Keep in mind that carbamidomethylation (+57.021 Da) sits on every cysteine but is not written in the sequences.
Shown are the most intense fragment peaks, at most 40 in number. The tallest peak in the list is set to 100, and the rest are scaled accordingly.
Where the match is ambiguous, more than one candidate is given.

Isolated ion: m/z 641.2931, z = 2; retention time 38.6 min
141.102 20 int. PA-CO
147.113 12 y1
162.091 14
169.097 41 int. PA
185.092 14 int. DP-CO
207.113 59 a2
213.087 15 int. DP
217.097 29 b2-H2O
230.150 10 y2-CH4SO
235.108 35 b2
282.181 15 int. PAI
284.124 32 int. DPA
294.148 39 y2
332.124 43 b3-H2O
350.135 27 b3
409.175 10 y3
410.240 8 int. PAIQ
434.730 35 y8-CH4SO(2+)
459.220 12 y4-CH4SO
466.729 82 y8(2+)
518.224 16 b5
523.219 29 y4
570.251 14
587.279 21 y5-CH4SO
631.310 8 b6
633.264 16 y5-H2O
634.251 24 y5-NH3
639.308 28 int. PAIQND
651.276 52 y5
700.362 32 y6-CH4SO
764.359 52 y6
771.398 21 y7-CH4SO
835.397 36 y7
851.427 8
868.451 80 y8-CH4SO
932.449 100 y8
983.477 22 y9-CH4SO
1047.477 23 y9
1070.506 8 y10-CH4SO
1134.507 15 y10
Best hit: FSDPAIQNDM(ox)K
Certainty: 99%
Other possibilities: none
PTMs: oxidation on M10
Chemical formula: C54H84N14O20S
Monoisotopic mass: 1280.5707 Da
Share of listed intensity explained: 97%
Cleavages seen: 10 of 10
From protein: Heat shock protein 70, putative (EHI_052860, C4M3S5)
Protein positions: 80-90
Species: Entamoeba histolytica
Precursor neutral mass: 1280.572 Da
Order taken from the database: none

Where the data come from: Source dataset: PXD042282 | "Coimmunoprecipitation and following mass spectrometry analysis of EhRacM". The sample was taken from Entamoeba histolytica HM-1:IMSS. Sample conditions: strain: HM-1:IMSS; material: trophozoites; genotype: HA-EhRacM overexpression; treatment: DSP crosslinking; medium: BIS medium; extract: anti-HA co-immunoprecipitation eluate. Proteins were cut into peptides with trypsin. These spectra were measured on Orbitrap Fusion Lumos.